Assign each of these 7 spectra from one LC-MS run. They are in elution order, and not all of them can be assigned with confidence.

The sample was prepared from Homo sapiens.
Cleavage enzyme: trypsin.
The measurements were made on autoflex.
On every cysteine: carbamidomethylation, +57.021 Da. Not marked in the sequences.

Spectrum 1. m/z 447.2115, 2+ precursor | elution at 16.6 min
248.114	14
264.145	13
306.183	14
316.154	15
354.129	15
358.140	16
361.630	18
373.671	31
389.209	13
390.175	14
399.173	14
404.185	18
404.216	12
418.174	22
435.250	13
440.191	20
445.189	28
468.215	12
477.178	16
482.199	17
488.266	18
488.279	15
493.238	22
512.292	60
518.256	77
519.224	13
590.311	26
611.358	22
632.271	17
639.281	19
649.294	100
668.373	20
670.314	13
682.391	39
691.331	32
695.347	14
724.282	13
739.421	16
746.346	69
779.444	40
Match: FPMEGGQK
Certainty: 98%
Modifications: none; Cleavages seen: 4 of 7
Assignments:
248.114	14	none
264.145	13	none
306.183	14	none
316.154	15	none
354.129	15	none
358.140	16	none
361.630	18	none
373.671	31	none
389.209	13	y(4)
390.175	14	none
399.173	14	none
404.185	18	none
404.216	12	none
418.174	22	none
435.250	13	none
440.191	20	none
445.189	28	none
468.215	12	none
477.178	16	none
482.199	17	none
488.266	18	none
488.279	15	none
493.238	22	none
512.292	60	none
518.256	77	y(5)
519.224	13	none
590.311	26	none
611.358	22	none
632.271	17	y(6)-NH3
639.281	19	none
649.294	100	y(6)
668.373	20	none
670.314	13	none
682.391	39	none
691.331	32	none
695.347	14	none
724.282	13	none
739.421	16	none
746.346	69	y(7)
779.444	40	none

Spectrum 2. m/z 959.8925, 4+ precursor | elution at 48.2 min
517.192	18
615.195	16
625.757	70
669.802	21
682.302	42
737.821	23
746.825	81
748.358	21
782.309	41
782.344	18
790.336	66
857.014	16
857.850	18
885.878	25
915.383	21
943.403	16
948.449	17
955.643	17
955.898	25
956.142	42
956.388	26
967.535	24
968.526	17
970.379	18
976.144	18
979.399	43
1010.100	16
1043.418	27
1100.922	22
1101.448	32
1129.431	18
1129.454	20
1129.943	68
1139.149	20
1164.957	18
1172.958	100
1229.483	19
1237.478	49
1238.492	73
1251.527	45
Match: DLGHPVEEEDELESGDQEDEDDESEDPGKDLDHI
Certainty: 60%
Other contenders: anything else, 40%
Assignments:
517.192	18	none
615.195	16	none
625.757	70	b(11)²⁺
669.802	21	none
682.302	42	b(12)²⁺
737.821	23	b(13)-H2O²⁺
746.825	81	b(13)²⁺
748.358	21	b(7)
782.309	41	y(21)³⁺
782.344	18	none
790.336	66	b(14)²⁺
857.014	16	none
857.850	18	none
885.878	25	none
915.383	21	none
943.403	16	none
948.449	17	none
955.643	17	precursor-NH3⁴⁺
955.898	25	precursor-NH3⁴⁺ 13C
956.142	42	precursor-NH3⁴⁺ 13C2
956.388	26	precursor-NH3⁴⁺ 13C3
967.535	24	none
968.526	17	none
970.379	18	y(17)-H2O²⁺
976.144	18	none
979.399	43	y(17)²⁺
1010.100	16	none
1043.418	27	y(18)²⁺
1100.922	22	y(19)²⁺
1101.448	32	none
1129.431	18	none
1129.454	20	y(20)²⁺
1129.943	68	none
1139.149	20	none
1164.957	18	none
1172.958	100	y(21)²⁺
1229.483	19	none
1237.478	49	y(22)²⁺
1238.492	73	none
1251.527	45	none

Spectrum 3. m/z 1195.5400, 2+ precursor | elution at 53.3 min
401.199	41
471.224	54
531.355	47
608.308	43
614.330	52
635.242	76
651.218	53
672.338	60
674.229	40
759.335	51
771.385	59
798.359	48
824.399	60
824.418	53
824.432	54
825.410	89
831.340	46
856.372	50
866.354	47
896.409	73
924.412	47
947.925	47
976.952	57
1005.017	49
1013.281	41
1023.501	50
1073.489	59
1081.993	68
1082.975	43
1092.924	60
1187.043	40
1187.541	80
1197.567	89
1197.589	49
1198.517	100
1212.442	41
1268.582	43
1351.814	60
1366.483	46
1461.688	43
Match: NLQTSDGDINNIDFDNNDIPR
Certainty: 60%
Other contenders: anything else, 40%
Assignments:
401.199	41	none
471.224	54	none
531.355	47	none
608.308	43	none
614.330	52	y(5)
635.242	76	none
651.218	53	none
672.338	60	none
674.229	40	none
759.335	51	none
771.385	59	y(13)-H2O²⁺
798.359	48	none
824.399	60	none
824.418	53	none
824.432	54	none
825.410	89	none
831.340	46	b(8)
856.372	50	none
866.354	47	none
896.409	73	none
924.412	47	none
947.925	47	none
976.952	57	none
1005.017	49	none
1013.281	41	none
1023.501	50	none
1073.489	59	y(19)-NH3²⁺
1081.993	68	y(19)²⁺
1082.975	43	none
1092.924	60	none
1187.043	40	precursor-NH3²⁺
1187.541	80	precursor-NH3²⁺ 13C
1197.567	89	none
1197.589	49	none
1198.517	100	none
1212.442	41	none
1268.582	43	b(12)-NH3
1351.814	60	none
1366.483	46	none
1461.688	43	none

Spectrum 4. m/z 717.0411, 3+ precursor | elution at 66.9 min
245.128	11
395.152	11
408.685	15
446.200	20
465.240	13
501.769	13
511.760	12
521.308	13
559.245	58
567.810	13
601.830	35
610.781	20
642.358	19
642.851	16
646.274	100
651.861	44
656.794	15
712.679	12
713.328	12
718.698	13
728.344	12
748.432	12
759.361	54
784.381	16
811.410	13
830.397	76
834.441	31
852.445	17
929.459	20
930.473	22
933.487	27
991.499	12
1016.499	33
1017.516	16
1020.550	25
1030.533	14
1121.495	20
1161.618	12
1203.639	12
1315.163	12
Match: GHLGSLSLSPALSVALSPDGDR
Certainty: 90%
Modifications: none; Cleavages seen: 8 of 21
Assignments:
245.128	11	none
395.152	11	none
408.685	15	none
446.200	20	none
465.240	13	y(9)²⁺
501.769	13	b(11)-H2O²⁺
511.760	12	none
521.308	13	none
559.245	58	y(5)
567.810	13	none
601.830	35	b(13)-H2O²⁺
610.781	20	none
642.358	19	none
642.851	16	none
646.274	100	y(6)
651.861	44	none
656.794	15	none
712.679	12	none
713.328	12	none
718.698	13	none
728.344	12	none
748.432	12	none
759.361	54	y(7)
784.381	16	none
811.410	13	none
830.397	76	y(8)
834.441	31	b(9)-H2O
852.445	17	b(9)
929.459	20	y(9)
930.473	22	none
933.487	27	none
991.499	12	none
1016.499	33	y(10)
1017.516	16	none
1020.550	25	b(11)
1030.533	14	none
1121.495	20	none
1161.618	12	none
1203.639	12	none
1315.163	12	none

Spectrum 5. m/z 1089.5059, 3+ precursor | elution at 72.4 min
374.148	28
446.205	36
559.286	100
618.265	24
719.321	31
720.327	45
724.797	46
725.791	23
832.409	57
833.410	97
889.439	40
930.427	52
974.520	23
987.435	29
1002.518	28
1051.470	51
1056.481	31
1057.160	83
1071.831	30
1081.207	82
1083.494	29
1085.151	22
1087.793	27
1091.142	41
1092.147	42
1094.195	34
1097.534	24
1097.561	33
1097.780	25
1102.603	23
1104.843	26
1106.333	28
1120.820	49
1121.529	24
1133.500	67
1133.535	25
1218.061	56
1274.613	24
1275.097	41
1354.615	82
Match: LTCAICLGLYQDPVTLPCGHNFCGACIR
Certainty: 90%
Modifications: only the fixed ones; Cleavages seen: 9 of 27
Assignments:
374.148	28	none
446.205	36	b(4)
559.286	100	b(5)
618.265	24	none
719.321	31	b(6)
720.327	45	none
724.797	46	y(12)²⁺
725.791	23	none
832.409	57	b(7)
833.410	97	none
889.439	40	b(8)
930.427	52	none
974.520	23	a(9)
987.435	29	y(17)²⁺
1002.518	28	b(9)
1051.470	51	y(18)²⁺
1056.481	31	none
1057.160	83	none
1071.831	30	none
1081.207	82	none
1083.494	29	precursor-H2O³⁺
1085.151	22	none
1087.793	27	none
1091.142	41	none
1092.147	42	none
1094.195	34	none
1097.534	24	none
1097.561	33	none
1097.780	25	none
1102.603	23	none
1104.843	26	none
1106.333	28	none
1120.820	49	none
1121.529	24	none
1133.500	67	none
1133.535	25	none
1218.061	56	y(21)²⁺
1274.613	24	y(22)²⁺
1275.097	41	none
1354.615	82	y(23)²⁺

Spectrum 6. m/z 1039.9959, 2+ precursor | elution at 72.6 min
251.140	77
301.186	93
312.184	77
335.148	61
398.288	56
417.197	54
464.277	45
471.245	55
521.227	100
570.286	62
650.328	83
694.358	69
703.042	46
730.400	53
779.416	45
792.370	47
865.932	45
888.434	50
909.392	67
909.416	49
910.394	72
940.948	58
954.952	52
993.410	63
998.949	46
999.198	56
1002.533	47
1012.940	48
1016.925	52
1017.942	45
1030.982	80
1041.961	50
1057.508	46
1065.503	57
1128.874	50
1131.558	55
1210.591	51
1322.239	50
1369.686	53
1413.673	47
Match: TPLLGTDQCALGPSFWCR
Certainty: 90%
Modifications: only the fixed ones; Cleavages seen: 5 of 17
Assignments:
251.140	77	none
301.186	93	none
312.184	77	none
335.148	61	y(2)
398.288	56	none
417.197	54	none
464.277	45	b(5)-H2O
471.245	55	none
521.227	100	y(3)
570.286	62	none
650.328	83	none
694.358	69	none
703.042	46	none
730.400	53	none
779.416	45	none
792.370	47	none
865.932	45	none
888.434	50	none
909.392	67	y(7)
909.416	49	none
910.394	72	y(7) 13C
940.948	58	y(16)²⁺
954.952	52	none
993.410	63	none
998.949	46	none
999.198	56	none
1002.533	47	none
1012.940	48	none
1016.925	52	none
1017.942	45	none
1030.982	80	precursor-H2O²⁺
1041.961	50	none
1057.508	46	b(10)
1065.503	57	none
1128.874	50	none
1131.558	55	none
1210.591	51	b(12)-NH3
1322.239	50	none
1369.686	53	none
1413.673	47	none

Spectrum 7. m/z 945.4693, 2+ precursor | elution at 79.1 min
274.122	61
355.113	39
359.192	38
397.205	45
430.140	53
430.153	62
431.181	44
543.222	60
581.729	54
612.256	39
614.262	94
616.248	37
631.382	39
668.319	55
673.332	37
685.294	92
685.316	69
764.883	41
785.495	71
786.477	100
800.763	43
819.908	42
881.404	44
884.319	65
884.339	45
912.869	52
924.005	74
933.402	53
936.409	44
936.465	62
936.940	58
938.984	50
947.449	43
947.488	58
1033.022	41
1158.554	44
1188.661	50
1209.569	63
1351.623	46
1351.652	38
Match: HEYCIWTDGLNALLGK
Certainty: 60%
Other contenders: anything else, 40%
Assignments:
274.122	61	none
355.113	39	none
359.192	38	none
397.205	45	none
430.140	53	none
430.153	62	none
431.181	44	none
543.222	60	none
581.729	54	b(9)²⁺
612.256	39	none
614.262	94	none
616.248	37	none
631.382	39	none
668.319	55	none
673.332	37	none
685.294	92	none
685.316	69	none
764.883	41	none
785.495	71	y(8)
786.477	100	none
800.763	43	none
819.908	42	none
881.404	44	none
884.319	65	none
884.339	45	none
912.869	52	none
924.005	74	none
933.402	53	none
936.409	44	none
936.465	62	precursor-H2O²⁺
936.940	58	precursor-NH3²⁺
938.984	50	none
947.449	43	none
947.488	58	none
1033.022	41	none
1158.554	44	none
1188.661	50	none
1209.569	63	none
1351.623	46	none
1351.652	38	none